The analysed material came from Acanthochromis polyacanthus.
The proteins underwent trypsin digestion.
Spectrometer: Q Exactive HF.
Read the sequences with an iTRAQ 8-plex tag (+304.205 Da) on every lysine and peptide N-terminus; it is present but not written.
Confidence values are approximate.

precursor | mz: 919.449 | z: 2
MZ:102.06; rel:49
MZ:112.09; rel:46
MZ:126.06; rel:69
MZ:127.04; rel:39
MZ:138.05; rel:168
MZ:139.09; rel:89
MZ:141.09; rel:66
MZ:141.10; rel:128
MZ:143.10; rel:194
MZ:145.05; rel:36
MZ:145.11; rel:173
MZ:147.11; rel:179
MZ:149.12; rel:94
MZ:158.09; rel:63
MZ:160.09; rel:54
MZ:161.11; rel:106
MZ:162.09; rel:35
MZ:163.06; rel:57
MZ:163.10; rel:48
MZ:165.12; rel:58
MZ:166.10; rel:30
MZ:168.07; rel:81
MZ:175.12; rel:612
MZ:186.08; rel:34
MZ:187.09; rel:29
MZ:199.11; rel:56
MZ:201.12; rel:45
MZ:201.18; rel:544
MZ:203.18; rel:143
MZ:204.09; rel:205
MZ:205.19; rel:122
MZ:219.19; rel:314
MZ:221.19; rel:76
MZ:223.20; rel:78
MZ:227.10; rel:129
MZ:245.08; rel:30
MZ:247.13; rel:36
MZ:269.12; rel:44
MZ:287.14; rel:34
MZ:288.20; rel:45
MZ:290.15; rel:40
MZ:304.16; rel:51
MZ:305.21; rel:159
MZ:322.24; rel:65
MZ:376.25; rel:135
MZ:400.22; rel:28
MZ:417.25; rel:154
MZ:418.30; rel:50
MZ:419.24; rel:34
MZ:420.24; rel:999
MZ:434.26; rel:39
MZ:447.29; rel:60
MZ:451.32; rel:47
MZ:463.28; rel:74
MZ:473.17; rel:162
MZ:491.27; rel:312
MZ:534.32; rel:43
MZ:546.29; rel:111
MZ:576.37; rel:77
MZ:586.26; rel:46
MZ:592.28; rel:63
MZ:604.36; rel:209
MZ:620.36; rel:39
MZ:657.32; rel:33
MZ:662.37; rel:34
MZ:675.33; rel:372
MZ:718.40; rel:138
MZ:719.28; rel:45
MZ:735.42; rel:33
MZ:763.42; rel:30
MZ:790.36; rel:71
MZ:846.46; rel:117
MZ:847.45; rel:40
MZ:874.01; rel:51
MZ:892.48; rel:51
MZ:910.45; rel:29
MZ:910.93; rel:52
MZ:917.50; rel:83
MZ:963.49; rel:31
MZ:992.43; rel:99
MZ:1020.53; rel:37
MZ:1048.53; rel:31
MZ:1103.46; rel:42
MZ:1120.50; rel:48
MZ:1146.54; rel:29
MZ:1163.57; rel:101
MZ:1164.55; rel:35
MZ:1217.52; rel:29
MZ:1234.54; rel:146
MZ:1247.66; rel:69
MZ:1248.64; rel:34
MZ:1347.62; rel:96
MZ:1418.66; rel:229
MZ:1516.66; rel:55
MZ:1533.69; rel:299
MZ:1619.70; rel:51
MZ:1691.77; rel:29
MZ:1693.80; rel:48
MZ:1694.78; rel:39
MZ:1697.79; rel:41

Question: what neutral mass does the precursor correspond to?
Multiplying (m/z − 1.00728) by 2 gives a neutral mass of 1836.883 Da.

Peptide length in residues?
Number of residues: 13.

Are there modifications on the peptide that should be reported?
Nope.

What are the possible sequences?
DALNQAMDEELER
Certainty: near certain
Other possibilities: none

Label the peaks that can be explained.
102.06 (Imm-E) | 112.09 (Imm-R-NH3) | 158.09 (y_1-NH3) | 175.12 (y_1) | 245.08 (internal DE) | 287.14 (y_2-NH3) | 304.16 (y_2) | 400.22 (y_3-NH3) | 417.25 (y_3) | 420.24 (b_1) | 463.28 (a_2) | 491.27 (b_2) | 546.29 (y_4) | 576.37 (a_3) | 604.36 (b_3) | 657.32 (y_5-H2O) | 675.33 (y_5) | 718.40 (b_4) | 790.36 (y_6) | 846.46 (b_5) | 910.45 (prec-H2O 2+) | 910.93 (prec-NH3 2+) | 917.50 (b_6) | 992.43 (y_8) | 1048.53 (b_7) | 1103.46 (y_9-NH3) | 1120.50 (y_9) | 1146.54 (b_8-NH3) | 1163.57 (b_8) | 1217.52 (y_10-NH3) | 1234.54 (y_10) | 1347.62 (y_11) | 1418.66 (y_12)

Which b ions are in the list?
b1, b2, b3, b4, b5, b6, b7 and b8.

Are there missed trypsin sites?
None were missed.

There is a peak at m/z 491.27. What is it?
m/z 491.27: b_2, the first 2 residues (DA), charge 1+.